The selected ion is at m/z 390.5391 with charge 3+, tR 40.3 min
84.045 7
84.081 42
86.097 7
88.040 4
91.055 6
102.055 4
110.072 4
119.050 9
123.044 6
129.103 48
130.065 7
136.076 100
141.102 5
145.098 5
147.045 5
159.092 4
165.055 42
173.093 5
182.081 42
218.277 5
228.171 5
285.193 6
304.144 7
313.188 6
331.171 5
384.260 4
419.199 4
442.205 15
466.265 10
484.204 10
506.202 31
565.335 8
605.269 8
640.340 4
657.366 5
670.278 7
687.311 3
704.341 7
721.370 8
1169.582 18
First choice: RM[+15.9949]SDVVKGVY
Conf.: 0.99
Alternatives: nothing close
Modified residues: oxidation on M2 | Chemical formula: C50H84N14O16S | Theoretical neutral mass: 1168.5910 Da | Precursor error: +3.8 ppm | Share of listed intensity explained: 56% | Protein: La-related protein 4 (LARP4, Q71RC2) | Position in protein: 503-512 | Observed mass: 1168.595 Da | Order taken from the database: R1-M2, S3-D4, K7-V9
Labelled peaks: immonium Y (136.076), y1 (182.081), immonium K-NH3 (84.081), b4 (506.202), b4-CH4SO (442.205), y4 (466.265), y5 (565.335), b5 (605.269), b6 (704.341), b2 (304.144), internal-VKG (285.193), internal-VK (228.171), b6-CH4SO (640.340), internal-VVKG (384.260), immonium D (88.040), b6-NH3 (687.311)

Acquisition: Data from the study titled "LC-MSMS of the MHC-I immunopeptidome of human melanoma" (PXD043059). The sample was taken from Homo sapiens. Experimental condition: extract: MHC class I immunoprecipitated peptides. The peptides went into the measurement without being digested by a protease. Instrument = orbitrap.